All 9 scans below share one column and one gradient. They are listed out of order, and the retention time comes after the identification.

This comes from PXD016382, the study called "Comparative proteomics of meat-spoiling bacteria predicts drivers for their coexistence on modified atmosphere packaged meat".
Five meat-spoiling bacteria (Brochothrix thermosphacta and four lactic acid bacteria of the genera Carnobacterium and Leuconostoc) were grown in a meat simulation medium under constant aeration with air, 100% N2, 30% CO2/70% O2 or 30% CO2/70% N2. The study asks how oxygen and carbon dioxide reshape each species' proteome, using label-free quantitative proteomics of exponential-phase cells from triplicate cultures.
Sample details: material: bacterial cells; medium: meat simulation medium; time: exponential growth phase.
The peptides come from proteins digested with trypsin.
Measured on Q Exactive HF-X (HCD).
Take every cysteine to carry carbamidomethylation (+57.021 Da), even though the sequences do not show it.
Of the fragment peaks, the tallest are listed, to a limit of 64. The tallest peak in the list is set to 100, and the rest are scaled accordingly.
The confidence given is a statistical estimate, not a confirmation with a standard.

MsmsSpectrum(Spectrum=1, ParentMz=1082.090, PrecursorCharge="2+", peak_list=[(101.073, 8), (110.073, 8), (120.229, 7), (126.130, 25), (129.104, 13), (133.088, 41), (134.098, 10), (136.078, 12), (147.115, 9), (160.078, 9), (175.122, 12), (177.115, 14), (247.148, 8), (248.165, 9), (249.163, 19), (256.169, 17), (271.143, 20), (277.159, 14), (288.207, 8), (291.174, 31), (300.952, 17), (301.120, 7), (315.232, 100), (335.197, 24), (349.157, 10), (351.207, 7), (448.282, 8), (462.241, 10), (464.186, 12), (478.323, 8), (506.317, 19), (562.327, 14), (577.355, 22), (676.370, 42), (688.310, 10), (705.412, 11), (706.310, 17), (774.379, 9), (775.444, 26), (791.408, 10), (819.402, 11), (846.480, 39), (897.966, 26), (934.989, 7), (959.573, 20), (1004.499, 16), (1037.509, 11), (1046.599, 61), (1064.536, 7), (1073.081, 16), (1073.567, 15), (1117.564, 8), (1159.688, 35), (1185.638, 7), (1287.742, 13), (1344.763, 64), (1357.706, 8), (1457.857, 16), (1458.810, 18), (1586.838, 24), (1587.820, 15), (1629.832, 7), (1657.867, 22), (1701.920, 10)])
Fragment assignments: {"y(1)": 147.115, "y(2)": 248.165, "y(3)": 335.197, "y(4)": 448.282, "y(5)": 562.327, "y(6)": 676.370, "y(7)": 775.444, "y(8)": 846.480, "y(9)": 959.573, "y(10)": 1046.599, "y(11)": 1159.688, "y(12)": 1287.742, "y(13)": 1344.763, "y(14)": 1457.857, "y(16)": 1701.920, "b(2)": 277.159, "b(4)": 462.241, "b(6)": 706.310, "b(7)": 819.402, "b(9)": 1004.499, "b(10)": 1117.564, "y(1)-H2O": 129.104, "y(18)-H2O²⁺": 934.989, "b(6)-H2O": 688.310, "a(2)": 249.163, "a(7)": 791.408, "parent-H2O²⁺": 1073.081, "parent-NH3²⁺": 1073.567, "GQD internal": 301.120, "YGQ internal": 349.157, "YGQD internal": 464.186, "Q immonium": 101.073, "Y immonium": 136.078}
First choice: IYGQDELGQLSLAVNNLSTK
Posterior probability: 0.90
Eluted at 58.9 min

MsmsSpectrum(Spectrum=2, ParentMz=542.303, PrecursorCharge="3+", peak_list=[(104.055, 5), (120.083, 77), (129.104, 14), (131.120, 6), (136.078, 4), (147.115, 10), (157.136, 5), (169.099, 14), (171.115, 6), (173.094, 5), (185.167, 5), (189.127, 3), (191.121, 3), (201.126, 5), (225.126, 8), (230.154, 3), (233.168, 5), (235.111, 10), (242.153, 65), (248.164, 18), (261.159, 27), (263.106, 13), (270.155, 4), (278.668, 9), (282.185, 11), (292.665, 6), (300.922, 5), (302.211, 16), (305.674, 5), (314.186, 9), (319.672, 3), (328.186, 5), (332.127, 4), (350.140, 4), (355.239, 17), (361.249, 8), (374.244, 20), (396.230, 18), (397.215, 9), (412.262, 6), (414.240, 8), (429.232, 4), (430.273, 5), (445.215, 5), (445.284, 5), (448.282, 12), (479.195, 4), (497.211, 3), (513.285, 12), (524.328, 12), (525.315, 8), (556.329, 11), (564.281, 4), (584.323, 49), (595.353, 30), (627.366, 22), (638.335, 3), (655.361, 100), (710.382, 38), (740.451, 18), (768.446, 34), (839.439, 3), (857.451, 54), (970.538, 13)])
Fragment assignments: {"y(1)": 147.115, "y(2)": 248.164, "y(3)": 361.249, "y(4)": 448.282, "y(5)": 595.353, "y(6)": 710.382, "y(7)": 857.451, "y(7)²⁺": 429.232, "y(8)": 970.538, "b(4)": 513.285, "b(5)": 584.323, "b(5)²⁺": 292.665, "b(6)": 655.361, "b(6)²⁺": 328.186, "b(7)": 768.446, "y(1)-H2O": 129.104, "y(2)-H2O": 230.154, "y(4)-H2O": 430.273, "y(7)-H2O": 839.439, "b(3)-H2O²⁺": 191.121, "b(6)-NH3": 638.335, "b(6)-NH3²⁺": 319.672, "a(5)": 556.329, "a(6)": 627.366, "a(7)": 740.451, "SL internal": 201.126, "FS internal": 235.111, "FD internal": 263.106, "DFS-H2O internal": 332.127, "DFS internal": 350.140, "FDFS internal": 497.211, "F immonium": 120.083}
First choice: IRENAAIFDFSLTK
Posterior probability: 0.99
Eluted at 53.3 min

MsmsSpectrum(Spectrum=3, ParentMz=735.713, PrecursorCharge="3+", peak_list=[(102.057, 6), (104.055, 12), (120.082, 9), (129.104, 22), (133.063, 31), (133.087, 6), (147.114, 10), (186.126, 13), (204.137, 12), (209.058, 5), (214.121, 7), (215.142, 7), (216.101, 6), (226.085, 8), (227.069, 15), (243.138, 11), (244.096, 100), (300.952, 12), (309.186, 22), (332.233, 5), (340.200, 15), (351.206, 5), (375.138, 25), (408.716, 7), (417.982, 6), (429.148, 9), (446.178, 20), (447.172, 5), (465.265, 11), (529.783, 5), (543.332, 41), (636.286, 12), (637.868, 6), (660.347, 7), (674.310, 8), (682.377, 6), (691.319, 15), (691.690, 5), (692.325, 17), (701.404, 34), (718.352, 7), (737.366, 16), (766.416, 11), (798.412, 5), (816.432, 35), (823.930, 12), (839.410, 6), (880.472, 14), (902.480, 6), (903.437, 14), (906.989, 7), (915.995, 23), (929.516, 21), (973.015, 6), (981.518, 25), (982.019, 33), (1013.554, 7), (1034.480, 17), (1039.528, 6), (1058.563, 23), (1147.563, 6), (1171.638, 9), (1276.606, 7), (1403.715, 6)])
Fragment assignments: {"y(1)": 147.114, "y(2)": 204.137, "y(3)": 332.233, "y(5)": 543.332, "y(7)": 701.404, "y(7)²⁺": 351.206, "y(8)": 816.432, "y(8)²⁺": 408.716, "y(9)": 929.516, "y(9)²⁺": 465.265, "y(10)": 1058.563, "y(10)²⁺": 529.783, "y(11)": 1171.638, "y(14)²⁺": 766.416, "y(15)²⁺": 823.930, "y(16)²⁺": 880.472, "y(17)²⁺": 915.995, "y(18)²⁺": 981.518, "b(2)": 244.096, "b(3)": 375.138, "b(4)": 446.178, "b(8)": 903.437, "b(9)": 1034.480, "b(10)": 1147.563, "b(11)": 1276.606, "y(1)-H2O": 129.104, "y(2)-H2O": 186.126, "y(8)-H2O": 798.412, "y(17)-H2O²⁺": 906.989, "y(18)-NH3²⁺": 973.015, "b(2)-H2O": 226.085, "b(2)-NH3": 227.069, "b(4)-NH3": 429.148, "a(2)": 216.101, "IE-CO internal": 215.142, "IE internal": 243.138, "PNK internal": 340.200, "E immonium": 102.057, "M immonium": 104.055, "y(18)²⁺ 13C": 982.019}
First choice: DQMAIDKTMIELDGTPNKGK
Posterior probability: 0.99
Eluted at 45.0 min

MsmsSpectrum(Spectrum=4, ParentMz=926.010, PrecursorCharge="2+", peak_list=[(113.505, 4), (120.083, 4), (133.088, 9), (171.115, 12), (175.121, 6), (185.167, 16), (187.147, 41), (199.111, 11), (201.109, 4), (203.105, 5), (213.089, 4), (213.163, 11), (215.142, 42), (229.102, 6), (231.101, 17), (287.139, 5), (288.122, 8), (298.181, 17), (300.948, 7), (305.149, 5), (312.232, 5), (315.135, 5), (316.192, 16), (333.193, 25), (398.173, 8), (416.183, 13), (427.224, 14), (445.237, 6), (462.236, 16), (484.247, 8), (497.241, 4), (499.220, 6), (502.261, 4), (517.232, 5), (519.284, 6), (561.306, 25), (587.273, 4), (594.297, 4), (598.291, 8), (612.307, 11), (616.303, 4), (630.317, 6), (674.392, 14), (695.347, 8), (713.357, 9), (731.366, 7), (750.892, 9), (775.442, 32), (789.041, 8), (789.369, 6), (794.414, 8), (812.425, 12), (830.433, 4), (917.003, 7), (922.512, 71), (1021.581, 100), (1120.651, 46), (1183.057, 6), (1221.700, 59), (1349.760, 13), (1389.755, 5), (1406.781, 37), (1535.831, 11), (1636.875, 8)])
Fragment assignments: {"y(1)": 175.121, "y(3)": 333.193, "y(4)": 462.236, "y(5)": 561.306, "y(6)": 674.392, "y(7)": 775.442, "y(8)": 922.512, "y(9)": 1021.581, "y(10)": 1120.651, "y(11)": 1221.700, "y(12)": 1349.760, "y(13)": 1406.781, "y(14)": 1535.831, "y(15)": 1636.875, "b(2)": 215.142, "b(3)": 316.192, "b(4)": 445.237, "b(5)": 502.261, "b(6)": 630.317, "b(7)": 731.366, "b(8)": 830.433, "b(3)-H2O": 298.181, "b(4)-H2O": 427.224, "b(5)-H2O": 484.247, "b(6)-H2O": 612.307, "b(7)-H2O": 713.357, "b(8)-H2O": 812.425, "a(2)": 187.147, "parent-H2O²⁺": 917.003, "IV-CO internal": 185.167, "TE-CO internal": 203.105, "TE-H2O internal": 213.089, "IV internal": 213.163, "TE internal": 231.101, "GQT internal": 287.139, "TEG internal": 288.122, "EGQ internal": 315.135, "TEGQ internal": 416.183, "F immonium": 120.083}
First choice: TLTEGQTVVFTIVEGTR
Posterior probability: 0.99
Eluted at 59.1 min

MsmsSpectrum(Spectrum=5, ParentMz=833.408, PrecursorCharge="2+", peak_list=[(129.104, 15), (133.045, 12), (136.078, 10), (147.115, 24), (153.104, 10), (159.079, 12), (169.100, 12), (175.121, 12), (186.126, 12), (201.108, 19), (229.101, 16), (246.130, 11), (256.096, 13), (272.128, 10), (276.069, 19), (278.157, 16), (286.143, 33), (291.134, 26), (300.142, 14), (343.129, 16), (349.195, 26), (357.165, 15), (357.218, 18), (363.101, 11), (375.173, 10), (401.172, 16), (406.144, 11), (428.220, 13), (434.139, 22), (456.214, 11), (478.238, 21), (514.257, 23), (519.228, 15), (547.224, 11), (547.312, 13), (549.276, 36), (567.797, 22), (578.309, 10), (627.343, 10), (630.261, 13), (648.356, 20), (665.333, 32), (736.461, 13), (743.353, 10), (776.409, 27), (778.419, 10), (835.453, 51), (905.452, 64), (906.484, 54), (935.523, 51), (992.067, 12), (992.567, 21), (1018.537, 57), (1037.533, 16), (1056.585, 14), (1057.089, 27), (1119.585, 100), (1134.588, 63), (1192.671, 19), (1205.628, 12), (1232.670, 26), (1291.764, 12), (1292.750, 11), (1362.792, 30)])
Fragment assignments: {"y(1)": 147.115, "y(2)": 278.157, "y(3)": 349.195, "y(4)": 478.238, "y(5)": 549.276, "y(7)": 776.409, "y(8)": 905.452, "y(9)": 1018.537, "y(10)": 1119.585, "y(11)": 1232.670, "b(2)": 159.079, "b(4)": 434.139, "b(5)": 547.224, "y(1)-H2O": 129.104, "b(3)-H2O": 256.096, "b(6)-H2O": 630.261, "b(7)-H2O": 743.353, "a(4)": 406.144, "a(5)": 519.228, "AEA internal": 272.128, "CLT-H2O internal": 357.165, "SDC internal": 363.101, "CLT internal": 375.173, "EQVA internal": 428.220, "C(cam) immonium": 133.045}
First choice: ASDCLTLEQVAEAMK
Posterior probability: 0.99
Probably co-isolated: IGDVEIPNRVVVAPMAGISNAAFR, charge 3, m/z 832.80; its peaks: y(1) 175.121, b(3) 286.143, b(5) 514.257, y(5) 578.309, b(6) 627.343, y(8) 835.453, y(10) 1037.533, y(11) 1134.588, y(12) 1205.628, b(13) 1362.792
Eluted at 56.3 min

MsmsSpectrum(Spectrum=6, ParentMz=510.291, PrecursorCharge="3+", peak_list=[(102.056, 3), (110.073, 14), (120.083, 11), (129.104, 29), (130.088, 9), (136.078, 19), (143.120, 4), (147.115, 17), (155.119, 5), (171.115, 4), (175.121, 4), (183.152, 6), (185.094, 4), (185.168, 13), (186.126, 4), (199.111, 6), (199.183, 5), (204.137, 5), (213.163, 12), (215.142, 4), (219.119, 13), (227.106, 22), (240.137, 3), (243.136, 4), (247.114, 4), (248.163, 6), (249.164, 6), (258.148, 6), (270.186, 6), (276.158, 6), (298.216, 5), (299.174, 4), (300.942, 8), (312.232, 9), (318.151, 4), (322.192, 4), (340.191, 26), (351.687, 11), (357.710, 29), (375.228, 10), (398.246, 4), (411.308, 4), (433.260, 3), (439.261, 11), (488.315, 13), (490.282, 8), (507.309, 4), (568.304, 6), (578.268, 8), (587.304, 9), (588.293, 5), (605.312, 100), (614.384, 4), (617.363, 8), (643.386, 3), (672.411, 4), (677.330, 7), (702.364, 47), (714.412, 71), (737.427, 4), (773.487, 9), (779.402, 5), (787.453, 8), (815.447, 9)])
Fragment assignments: {"y(1)": 147.115, "y(2)": 276.158, "y(3)": 375.228, "y(4)": 488.315, "y(5)": 617.363, "y(6)": 714.412, "y(6)²⁺": 357.710, "b(3)": 433.260, "b(4)": 490.282, "b(5)": 605.312, "b(6)": 702.364, "b(6)²⁺": 351.687, "b(7)": 815.447, "y(1)-H2O": 129.104, "y(1)-NH3": 130.088, "y(2)-H2O": 258.148, "b(5)-H2O": 587.304, "a(7)": 787.453, "IV-CO internal": 185.168, "PE-CO internal": 199.111, "IV internal": 213.163, "EI-CO internal": 215.142, "PE internal": 227.106, "EI internal": 243.136, "LPE internal": 340.191, "PEIV internal": 439.261, "PEIVE internal": 568.304, "E immonium": 102.056, "Y immonium": 136.078}
First choice: RLYGDPLPEIVEK
Posterior probability: 0.99
Eluted at 48.0 min

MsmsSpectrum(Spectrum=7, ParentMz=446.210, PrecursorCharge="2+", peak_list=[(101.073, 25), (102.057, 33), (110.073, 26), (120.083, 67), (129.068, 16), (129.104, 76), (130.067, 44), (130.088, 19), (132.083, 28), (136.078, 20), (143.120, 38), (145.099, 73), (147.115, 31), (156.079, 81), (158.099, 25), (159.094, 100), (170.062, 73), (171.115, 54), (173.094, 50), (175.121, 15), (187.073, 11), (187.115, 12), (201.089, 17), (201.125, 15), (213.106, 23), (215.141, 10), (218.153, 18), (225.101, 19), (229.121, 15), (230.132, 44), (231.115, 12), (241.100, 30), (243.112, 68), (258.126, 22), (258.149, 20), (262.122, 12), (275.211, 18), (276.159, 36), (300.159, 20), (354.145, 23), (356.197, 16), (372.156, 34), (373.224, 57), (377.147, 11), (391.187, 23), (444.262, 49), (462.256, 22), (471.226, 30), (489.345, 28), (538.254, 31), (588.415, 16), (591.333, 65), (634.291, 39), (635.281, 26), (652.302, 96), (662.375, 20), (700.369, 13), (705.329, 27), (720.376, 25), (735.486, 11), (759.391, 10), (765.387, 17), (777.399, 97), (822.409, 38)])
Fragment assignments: {"y(1)": 156.079, "y(2)": 243.112, "y(3)": 372.156, "y(4)": 471.226, "y(5)": 634.291, "y(6)": 705.329, "b(2)": 258.126, "y(2)-H2O": 225.101, "y(3)-H2O": 354.145, "a(2)": 230.132, "E immonium": 102.057, "H immonium": 110.073, "Y immonium": 136.078, "W immonium": 159.094}
First choice: WAYVESH
Posterior probability: 0.99
Eluted at 36.3 min

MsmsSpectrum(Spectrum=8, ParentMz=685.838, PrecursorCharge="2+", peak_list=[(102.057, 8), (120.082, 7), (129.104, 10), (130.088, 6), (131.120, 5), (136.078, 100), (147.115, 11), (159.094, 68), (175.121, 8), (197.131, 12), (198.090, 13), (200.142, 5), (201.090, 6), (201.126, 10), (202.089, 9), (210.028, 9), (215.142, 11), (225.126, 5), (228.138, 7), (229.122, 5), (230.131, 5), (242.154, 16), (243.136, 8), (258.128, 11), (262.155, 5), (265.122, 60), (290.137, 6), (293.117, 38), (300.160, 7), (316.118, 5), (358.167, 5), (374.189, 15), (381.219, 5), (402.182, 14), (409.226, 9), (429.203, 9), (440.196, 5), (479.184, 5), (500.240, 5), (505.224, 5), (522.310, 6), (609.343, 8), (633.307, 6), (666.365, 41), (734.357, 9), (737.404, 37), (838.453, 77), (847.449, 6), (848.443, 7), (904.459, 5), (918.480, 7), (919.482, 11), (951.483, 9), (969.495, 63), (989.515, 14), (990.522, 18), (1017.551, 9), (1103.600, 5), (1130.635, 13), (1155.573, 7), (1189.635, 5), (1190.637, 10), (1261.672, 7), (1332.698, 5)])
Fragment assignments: {"y(1)": 175.121, "y(2)": 262.155, "y(3)": 409.226, "y(4)": 522.310, "y(5)": 609.343, "y(6)": 666.365, "y(7)": 737.404, "y(8)": 838.453, "y(9)": 969.495, "y(10)": 1155.573, "b(4)": 402.182, "y(9)-H2O": 951.483, "b(3)-H2O": 198.090, "a(4)": 374.189, "F immonium": 120.082, "W immonium": 159.094}
First choice: GSAWMTAGSIFSR
Posterior probability: 0.99
Probably co-isolated: YEADIEAASIAALTHDYAK, charge 3, m/z 684.68; its peaks: y(1) 147.115, b(2) 293.117, y(3) 381.219, b(4) 479.184, y(5) 633.307, y(6) 734.357, y(8) 918.480, y(9) 989.515, y(11) 1189.635
Eluted at 55.0 min

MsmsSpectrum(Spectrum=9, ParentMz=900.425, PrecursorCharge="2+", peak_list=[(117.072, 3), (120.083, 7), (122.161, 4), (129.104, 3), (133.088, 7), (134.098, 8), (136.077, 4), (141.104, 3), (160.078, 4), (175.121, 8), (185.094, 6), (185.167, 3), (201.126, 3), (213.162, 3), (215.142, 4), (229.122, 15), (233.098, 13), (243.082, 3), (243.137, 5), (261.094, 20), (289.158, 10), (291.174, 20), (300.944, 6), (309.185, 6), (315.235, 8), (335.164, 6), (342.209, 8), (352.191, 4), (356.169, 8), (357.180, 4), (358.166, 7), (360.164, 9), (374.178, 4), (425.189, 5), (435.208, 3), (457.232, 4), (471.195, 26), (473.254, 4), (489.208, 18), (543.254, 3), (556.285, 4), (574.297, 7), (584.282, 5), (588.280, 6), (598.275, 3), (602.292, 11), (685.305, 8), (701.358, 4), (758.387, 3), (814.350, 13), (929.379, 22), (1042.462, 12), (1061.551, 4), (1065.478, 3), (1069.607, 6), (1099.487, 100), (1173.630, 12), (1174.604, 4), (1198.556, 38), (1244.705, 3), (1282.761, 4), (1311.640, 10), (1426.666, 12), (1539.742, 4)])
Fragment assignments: {"y(1)": 175.121, "y(3)": 435.208, "y(4)": 598.275, "y(5)": 685.305, "y(6)": 814.350, "y(7)": 929.379, "y(8)": 1042.462, "y(9)": 1099.487, "y(10)": 1198.556, "y(11)": 1311.640, "y(12)": 1426.666, "y(13)": 1539.742, "b(2)": 261.094, "b(3)": 374.178, "b(4)": 489.208, "b(5)": 602.292, "b(6)": 701.358, "b(7)": 758.387, "b(2)-H2O": 243.082, "b(3)-H2O": 356.169, "b(4)-H2O": 471.195, "b(5)-H2O": 584.282, "a(2)": 233.098, "a(5)": 574.297, "LV-CO internal": 185.167, "LD-CO internal": 201.126, "LV internal": 213.162, "LD internal": 229.122, "LDL internal": 342.209, "LDE internal": 358.166, "MLD internal": 360.164, "Y immonium": 136.077}
First choice: EMLDLVGLDESYMER
Posterior probability: 0.99
Eluted at 59.3 min